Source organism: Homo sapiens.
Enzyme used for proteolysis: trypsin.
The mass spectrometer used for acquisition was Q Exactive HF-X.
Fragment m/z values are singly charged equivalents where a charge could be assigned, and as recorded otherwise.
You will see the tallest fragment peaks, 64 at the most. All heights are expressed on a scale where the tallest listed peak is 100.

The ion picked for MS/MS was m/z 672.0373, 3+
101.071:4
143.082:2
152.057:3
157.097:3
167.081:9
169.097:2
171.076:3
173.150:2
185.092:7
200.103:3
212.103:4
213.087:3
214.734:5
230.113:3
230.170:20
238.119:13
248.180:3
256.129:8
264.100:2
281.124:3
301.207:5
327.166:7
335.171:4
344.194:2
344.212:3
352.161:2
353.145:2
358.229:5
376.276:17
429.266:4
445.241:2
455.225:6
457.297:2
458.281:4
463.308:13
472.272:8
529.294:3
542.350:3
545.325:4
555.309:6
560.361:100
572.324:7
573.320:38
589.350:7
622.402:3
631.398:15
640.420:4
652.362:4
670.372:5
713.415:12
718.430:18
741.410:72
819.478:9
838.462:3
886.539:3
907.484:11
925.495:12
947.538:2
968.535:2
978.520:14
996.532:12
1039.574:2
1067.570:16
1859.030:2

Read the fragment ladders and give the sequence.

A neutral mass of 2013.090 Da follows from the precursor at m/z 672.0373 with charge 3+.

Stepping through the y ions from the C-terminus, beginning from water plus a proton (19.018):
y1 376.276: +357.258 = K(+229.16)
y2 463.308: +87.032 = S
y3 560.361: +97.053 = P
y4 631.398: +71.037 = A
y5 718.430: +87.032 = S
y6 819.478: +101.048 = T
y7 947.538: +128.060 = Q
From the last y ion up to MH+: 1066.56 = an unread stretch

b series (read from the N-terminus; start 1.007, a proton):
b1 344.212: +343.205 = N with the terminal +229.16
b2 472.272: +128.060 = Q
b3 573.320: +101.048 = T
b4 670.372: +97.052 = P
b5 741.410: +71.038 = A
b6 838.462: +97.052 = P
b7 925.495: +87.033 = S
b8 996.532: +71.037 = A
b9 1067.570: +71.038 = A

This spectrum was matched to (+229.16)-NQTPAPSAAQTSAPSK(+229.16), which has a computed mass of 2013.090 Da.

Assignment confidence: 0.99
Marked peaks: 376.276 -> y(1), 463.308 -> y(2), 560.361 -> y(3), 631.398 -> y(4), 718.430 -> y(5), 819.478 -> y(6), 947.538 -> y(7), 344.212 -> b(1), 472.272 -> b(2), 573.320 -> b(3), 670.372 -> b(4), 741.410 -> b(5), 838.462 -> b(6), 925.495 -> b(7), 996.532 -> b(8), 1067.570 -> b(9), 542.350 -> y(3)-H2O, 555.309 -> b(3)-H2O, 652.362 -> b(4)-H2O, 907.484 -> b(7)-H2O, 978.520 -> b(8)-H2O, 545.325 -> a(3), 713.415 -> a(5), 968.535 -> a(8), 1039.574 -> a(9), 143.082 -> int. AA, 157.097 -> int. PS-CO, 167.081 -> int. PS-H2O, 169.097 -> int. PA, 185.092 -> int. PS, 200.103 -> int. AQ, 212.103 -> int. QT-H2O, 230.113 -> int. QT, 238.119 -> int. APS-H2O, 256.129 -> int. APS, 327.166 -> int. QTP, 455.225 -> int. PSAAQ, 101.071 -> Q immonium, 230.170 -> intact tag